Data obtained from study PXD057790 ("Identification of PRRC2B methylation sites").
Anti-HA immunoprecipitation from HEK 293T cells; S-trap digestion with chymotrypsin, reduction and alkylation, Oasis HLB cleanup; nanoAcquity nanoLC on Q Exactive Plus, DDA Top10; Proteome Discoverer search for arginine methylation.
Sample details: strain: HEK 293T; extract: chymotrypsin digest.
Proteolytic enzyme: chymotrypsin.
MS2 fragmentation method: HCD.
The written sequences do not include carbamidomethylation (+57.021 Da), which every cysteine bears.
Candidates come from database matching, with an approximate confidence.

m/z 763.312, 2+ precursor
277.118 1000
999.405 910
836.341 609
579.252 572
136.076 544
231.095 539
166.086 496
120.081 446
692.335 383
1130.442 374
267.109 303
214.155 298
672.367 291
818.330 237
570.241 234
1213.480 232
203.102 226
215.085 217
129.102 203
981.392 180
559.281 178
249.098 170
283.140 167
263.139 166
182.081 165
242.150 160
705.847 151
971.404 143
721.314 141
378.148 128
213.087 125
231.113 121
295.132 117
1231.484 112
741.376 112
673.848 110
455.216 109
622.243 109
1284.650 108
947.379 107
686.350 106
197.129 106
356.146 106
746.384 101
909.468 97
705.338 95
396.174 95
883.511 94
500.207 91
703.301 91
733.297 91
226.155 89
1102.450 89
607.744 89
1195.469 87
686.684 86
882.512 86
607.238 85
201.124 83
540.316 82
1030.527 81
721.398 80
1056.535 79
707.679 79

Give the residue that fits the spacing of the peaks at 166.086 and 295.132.
A residue mass of 129.043, that of glutamate (E), matches the observed gap of 129.046.

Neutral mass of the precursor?
Evaluating 2 × (m/z − 1.00728) gives 1524.609 Da.

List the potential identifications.
EHPEEVDYMTEF, confident

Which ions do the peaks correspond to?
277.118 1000 [y2-H2O+]
999.405 910 [b8+]
836.341 609 [b7+]
579.252 572 [?]
136.076 544 [immonium Y]
231.095 539 [internal TE]
166.086 496 [y1+]
120.081 446 [immonium F]
692.335 383 [?]
1130.442 374 [b9+]
267.109 303 [b2+]
214.155 298 [?]
672.367 291 [?]
818.330 237 [b7-H2O+]
570.241 234 [internal PEEVD]
1213.480 232 [b10-H2O+]
203.102 226 [internal TE-CO]
215.085 217 [?]
129.102 203 [?]
981.392 180 [b8-H2O+]
559.281 178 [?]
249.098 170 [b2-H2O+]
283.140 167 [?]
263.139 166 [?]
182.081 165 [?]
242.150 160 [?]
705.847 151 [?]
971.404 143 [a8+]
721.314 141 [b6+]
378.148 128 [?]
213.087 125 [internal TE-H2O]
231.113 121 [?]
295.132 117 [y2+]
1231.484 112 [b10+]
741.376 112 [?]
673.848 110 [?]
455.216 109 [internal PEEV]
622.243 109 [b5+]
1284.650 108 [?]
947.379 107 [?]
686.350 106 [?]
197.129 106 [?]
356.146 106 [internal PEE]
746.384 101 [?]
909.468 97 [?]
705.338 95 [?]
396.174 95 [y3+]
883.511 94 [?]
500.207 91 [b8++]
703.301 91 [b6-H2O+]
733.297 91 [?]
226.155 89 [?]
1102.450 89 [a9+]
607.744 89 [b10-H2O++ 13C]
1195.469 87 [?]
686.684 86 [?]
882.512 86 [?]
607.238 85 [b10-H2O++]
201.124 83 [?]
540.316 82 [?]
1030.527 81 [?]
721.398 80 [?]
1056.535 79 [?]
707.679 79 [?]

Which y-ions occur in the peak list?
y1, y2 and y3.

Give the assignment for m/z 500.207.
m/z 500.207 corresponds to b8++, i.e. the first 8 residues (EHPEEVDY), charge 2+.

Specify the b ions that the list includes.
b2, b5, b6, b7, b8, b9 and b10.